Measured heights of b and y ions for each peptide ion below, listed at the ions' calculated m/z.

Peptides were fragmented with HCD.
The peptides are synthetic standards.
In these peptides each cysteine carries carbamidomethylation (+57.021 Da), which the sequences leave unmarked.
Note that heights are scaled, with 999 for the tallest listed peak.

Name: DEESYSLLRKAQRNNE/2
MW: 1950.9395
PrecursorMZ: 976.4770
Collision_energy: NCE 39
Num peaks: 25
148.06 38 y1+
245.08 999 b2+
262.10 28 y2+
374.12 468 b3+
376.15 34 y3+
461.15 220 b4+
508.27 34 y8++
532.25 102 y4+
564.82 38 y9++
621.36 33 y10++
624.21 27 b5+
660.31 91 y5+
664.87 60 y11++
711.25 52 b6+
731.34 240 y6+
746.40 64 y12++
788.91 125 b13++
789.92 330 y13++
845.93 235 b14++
854.44 304 y14++
859.44 362 y7+
902.95 85 b15++
918.96 471 y15++
1093.52 50 b9+
1221.61 47 b10+

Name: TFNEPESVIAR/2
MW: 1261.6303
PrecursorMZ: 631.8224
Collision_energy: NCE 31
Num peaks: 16
175.12 44 y1+
246.16 46 y2+
249.12 181 b2+
359.24 53 y3+
363.17 107 b3+
386.22 142 y7++
458.31 24 y4+
492.21 57 b4+
507.76 5 y9++
545.34 99 y5+
589.26 4 b5+
674.38 60 y6+
771.44 999 y7+
900.48 164 y8+
1014.52 411 y9+
1161.59 7 y10+

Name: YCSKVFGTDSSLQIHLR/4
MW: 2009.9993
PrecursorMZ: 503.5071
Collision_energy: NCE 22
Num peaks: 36
175.12 16 y1+
213.13 45 y3++
269.68 16 y4++
288.20 37 y2+
319.65 11 b5++
324.10 225 b2+
333.71 34 y5++
356.86 12 y9+++
390.25 40 y6++
390.55 49 y10+++
393.19 69 b6++
409.55 28 y11+++
411.13 14 b3+
421.70 12 b7++
425.26 134 y3+
433.76 56 y7++
458.58 62 y12+++
477.28 132 y8++
491.60 13 y13+++
529.73 61 b9++
534.30 15 y14+++
534.79 224 y9++
538.35 166 y4+
539.23 35 b4+
563.31 999 y15+++
575.28 16 b15+++
585.32 104 y10++
613.83 298 y11++
616.65 609 y16+++
616.77 56 b11++
638.30 56 b5+
666.40 107 y5+
687.36 145 y12++
736.90 85 y13++
785.37 34 b6+
842.39 37 b7+

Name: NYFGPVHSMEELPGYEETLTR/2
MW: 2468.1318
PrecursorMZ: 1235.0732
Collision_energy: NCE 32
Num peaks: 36
175.12 104 y1+
276.17 52 y2+
278.11 169 b2+
389.25 29 y3+
425.18 126 b3+
482.20 55 b4+
490.30 121 y4+
579.26 16 b5+
619.34 113 y5+
678.32 52 b6+
748.38 74 y6+
815.38 201 b7+
896.41 258 y15++
902.42 105 b8+
911.45 20 y7+
968.47 67 y8+
994.48 130 y17++
1022.99 284 y18++
1033.46 47 b9+
1065.52 999 y9+
1096.52 235 y19++
1162.50 75 b10+
1178.05 61 y20++
1178.61 302 y10+
1291.54 134 b11+
1307.65 154 y11+
1404.63 190 b12+
1436.69 150 y12+
1558.70 7 b14+
1567.73 180 y13+
1654.76 420 y14+
1721.76 10 b15+
1791.82 200 y15+
1850.81 9 b16+
1890.89 22 y16+
1987.94 27 y17+

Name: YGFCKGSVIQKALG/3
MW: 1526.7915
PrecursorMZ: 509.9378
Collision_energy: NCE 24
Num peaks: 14
189.12 140 y2+
221.09 245 b2+
315.20 278 y6++
388.26 122 y4+
450.21 166 b8++
516.31 395 y5+
528.19 61 b4+
580.83 231 y11++
629.40 356 y6+
654.36 617 y12++
670.34 210 b12++
682.87 999 y13++
800.34 86 b7+
899.41 314 b8+

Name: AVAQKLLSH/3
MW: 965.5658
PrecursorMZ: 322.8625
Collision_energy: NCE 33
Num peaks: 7
156.08 999 y1+
171.11 127 b2+
243.11 454 y2+
356.19 178 y3+
363.22 15 y6++
469.28 137 y4+
597.37 121 y5+

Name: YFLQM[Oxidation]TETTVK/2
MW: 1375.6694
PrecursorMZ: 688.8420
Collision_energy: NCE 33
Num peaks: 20
147.11 164 y1+
246.18 86 y2+
311.14 999 b2+
347.23 108 y3+
413.20 11 y7++
424.22 90 b3+
448.28 219 y4+
477.23 107 y8++
533.78 138 y9++
552.28 25 b4+
577.32 103 y5+
607.31 35 y10++
678.37 264 y6+
699.32 11 b5+
800.36 4 b6+
825.40 392 y7+
929.41 6 b7+
953.46 283 y8+
1066.54 306 y9+
1213.61 39 y10+